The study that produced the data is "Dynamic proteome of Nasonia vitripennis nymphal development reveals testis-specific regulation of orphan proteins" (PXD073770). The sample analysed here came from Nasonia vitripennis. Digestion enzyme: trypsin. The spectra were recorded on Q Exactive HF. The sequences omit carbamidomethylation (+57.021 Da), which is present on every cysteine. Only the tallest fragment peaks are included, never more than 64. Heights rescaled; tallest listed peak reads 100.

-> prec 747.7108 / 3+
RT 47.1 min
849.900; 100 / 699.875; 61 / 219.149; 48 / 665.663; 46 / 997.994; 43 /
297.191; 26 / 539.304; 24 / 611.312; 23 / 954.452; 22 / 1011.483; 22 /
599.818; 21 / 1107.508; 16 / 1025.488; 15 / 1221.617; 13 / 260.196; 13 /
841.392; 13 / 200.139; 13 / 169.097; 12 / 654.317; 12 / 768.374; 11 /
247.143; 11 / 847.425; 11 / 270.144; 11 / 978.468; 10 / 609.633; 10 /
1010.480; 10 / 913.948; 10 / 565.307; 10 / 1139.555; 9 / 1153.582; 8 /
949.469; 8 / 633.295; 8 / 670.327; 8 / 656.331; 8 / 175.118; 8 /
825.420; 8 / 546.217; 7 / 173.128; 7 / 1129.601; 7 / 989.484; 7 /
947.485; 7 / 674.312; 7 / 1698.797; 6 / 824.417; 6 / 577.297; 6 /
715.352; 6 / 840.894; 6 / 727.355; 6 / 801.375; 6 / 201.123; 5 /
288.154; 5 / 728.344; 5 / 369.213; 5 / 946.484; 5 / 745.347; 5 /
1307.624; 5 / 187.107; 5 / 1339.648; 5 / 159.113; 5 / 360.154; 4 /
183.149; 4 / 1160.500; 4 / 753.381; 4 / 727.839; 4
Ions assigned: internal PA at 169.097; y1 at 175.118; internal AK at 200.139; a2 at 219.149; b2 at 247.143; internal PAK at 297.191; internal PFD at 360.154; y4 at 539.304; internal PFDAD at 546.217; y9++ at 577.297; b11-H2O++ at 599.818; y17+++ at 665.663; y11++ at 670.327; internal PFDADK at 674.312; y12++ at 727.839; y12++ iso1 at 728.344; y6 at 768.374; y13++ at 801.375; y14-H2O++ at 840.894; y14-NH3++ at 841.392; y14++ at 849.900; y15++ at 913.948; y16++ at 949.469; y7 at 954.452; y17-NH3++ at 989.484; y17++ at 997.994; y8 at 1025.488; y9 at 1153.582; y11 at 1339.648; y14 at 1698.797
Peptide call: FVPAKPFDADKAWNDHLNR - 0.99
Error: -0.9 ppm
Backbone bonds with an ion: 13 of 18
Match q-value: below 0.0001
Protein: Myofilin (100120906, A0A7M7H4W4)
Organism: Nasonia vitripennis
Neutral mass: 2240.111 Da
Stretches of unproven order: F1-V2, A9-D10, N14-D15, H16-N18